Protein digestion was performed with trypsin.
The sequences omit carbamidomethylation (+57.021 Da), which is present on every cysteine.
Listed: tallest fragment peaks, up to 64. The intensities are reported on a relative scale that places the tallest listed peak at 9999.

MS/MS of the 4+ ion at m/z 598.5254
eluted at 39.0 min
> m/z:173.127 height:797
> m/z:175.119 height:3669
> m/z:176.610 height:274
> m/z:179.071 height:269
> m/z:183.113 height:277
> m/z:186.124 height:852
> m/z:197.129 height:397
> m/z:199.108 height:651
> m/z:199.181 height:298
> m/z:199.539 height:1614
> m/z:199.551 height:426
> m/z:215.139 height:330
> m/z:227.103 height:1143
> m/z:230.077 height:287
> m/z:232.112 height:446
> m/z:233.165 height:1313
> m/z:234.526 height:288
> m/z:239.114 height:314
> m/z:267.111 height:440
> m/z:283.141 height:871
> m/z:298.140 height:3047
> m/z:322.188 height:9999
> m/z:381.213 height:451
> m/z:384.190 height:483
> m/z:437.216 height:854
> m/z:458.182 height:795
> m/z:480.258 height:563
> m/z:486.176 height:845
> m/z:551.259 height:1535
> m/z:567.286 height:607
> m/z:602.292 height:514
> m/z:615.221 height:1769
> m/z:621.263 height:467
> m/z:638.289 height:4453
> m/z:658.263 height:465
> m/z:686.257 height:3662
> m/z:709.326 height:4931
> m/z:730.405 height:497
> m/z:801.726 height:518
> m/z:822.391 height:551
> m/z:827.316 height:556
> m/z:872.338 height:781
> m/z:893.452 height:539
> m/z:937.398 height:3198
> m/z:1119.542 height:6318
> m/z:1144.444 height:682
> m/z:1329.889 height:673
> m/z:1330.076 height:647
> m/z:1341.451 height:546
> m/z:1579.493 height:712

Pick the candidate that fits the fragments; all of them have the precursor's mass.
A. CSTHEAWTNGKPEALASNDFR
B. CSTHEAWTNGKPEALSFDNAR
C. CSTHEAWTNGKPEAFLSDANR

(A)
Matched b and y ions per candidate: 13 for A, 9 for B and 8 for C.

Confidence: 0.99
Fragment assignments: 175.119: y1; 322.188: y2; 437.216: y3; 551.259: y4; 638.289: y5; 709.326: y6; 893.452: y8; 1119.542: y10; 486.176: b4; 615.221: b5; 686.257: b6; 872.338: b7; 1144.444: b10; 621.263: y5-NH3; 458.182: a4; 658.263: a6; 186.124: internal GK; 199.108: internal PE-CO; 227.103: internal PE; 230.077: internal ND; 239.114: internal TH; 267.111: internal HE; 298.140: internal PEA